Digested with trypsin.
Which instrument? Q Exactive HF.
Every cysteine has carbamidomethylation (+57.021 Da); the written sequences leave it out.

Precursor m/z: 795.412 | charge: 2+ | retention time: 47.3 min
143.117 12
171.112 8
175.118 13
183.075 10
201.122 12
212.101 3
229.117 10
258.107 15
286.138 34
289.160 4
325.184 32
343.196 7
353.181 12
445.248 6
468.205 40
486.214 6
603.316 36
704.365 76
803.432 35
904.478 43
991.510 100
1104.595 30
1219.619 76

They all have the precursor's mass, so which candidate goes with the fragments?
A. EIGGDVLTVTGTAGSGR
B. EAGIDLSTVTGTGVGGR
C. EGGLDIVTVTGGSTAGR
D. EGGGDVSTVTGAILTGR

Option B. Count of matched b and y ions: 1 for A, 12 for B, 1 for C and 1 for D.

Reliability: 0.99
Peak assignments:
175.118 y1
289.160 y3
445.248 y5
603.316 y7
704.365 y8
803.432 y9
904.478 y10
991.510 y11
1104.595 y12
1219.619 y13
258.107 b3
486.214 b5
183.075 b2-18
353.181 b4-18
468.205 b5-18
143.117 int GI-28
171.112 int GI
201.122 int LS
229.117 int ID
286.138 int GID